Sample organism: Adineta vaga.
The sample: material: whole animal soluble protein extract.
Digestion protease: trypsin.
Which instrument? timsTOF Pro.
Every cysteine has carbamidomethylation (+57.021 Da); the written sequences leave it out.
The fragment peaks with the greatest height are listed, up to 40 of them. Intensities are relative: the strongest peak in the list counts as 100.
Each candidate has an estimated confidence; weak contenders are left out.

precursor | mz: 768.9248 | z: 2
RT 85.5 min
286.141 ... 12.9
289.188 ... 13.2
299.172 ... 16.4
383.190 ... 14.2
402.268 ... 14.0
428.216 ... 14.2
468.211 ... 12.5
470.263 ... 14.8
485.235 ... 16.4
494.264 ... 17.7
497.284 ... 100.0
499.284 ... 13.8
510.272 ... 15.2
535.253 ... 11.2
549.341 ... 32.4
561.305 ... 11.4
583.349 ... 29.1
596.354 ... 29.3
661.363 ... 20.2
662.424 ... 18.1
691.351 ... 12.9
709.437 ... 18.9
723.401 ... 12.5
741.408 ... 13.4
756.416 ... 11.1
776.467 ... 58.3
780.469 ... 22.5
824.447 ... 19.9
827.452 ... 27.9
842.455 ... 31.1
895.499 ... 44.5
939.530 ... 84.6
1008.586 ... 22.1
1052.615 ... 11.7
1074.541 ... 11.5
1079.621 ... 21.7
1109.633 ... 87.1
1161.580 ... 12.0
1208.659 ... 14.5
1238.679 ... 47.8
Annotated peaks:
289.188  y3
402.268  y4
549.341  y5
662.424  y6
776.467  y7
939.530  y8
470.263  y8^2
1052.615  y9
1109.633  y10
1238.679  y11
299.172  b3
428.216  b4
485.235  b5
468.211  b5-NH3
Call: ANIEGLYNIFLAAK (secure)
Mods: none; Elemental formula: C72H113N17O20; Calculated mass: 1535.8348 Da; Mass error: +0.2 ppm; Share of listed intensity explained: 44%; Bond coverage: 9 of 13; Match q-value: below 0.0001; Measured neutral mass: 1535.835 Da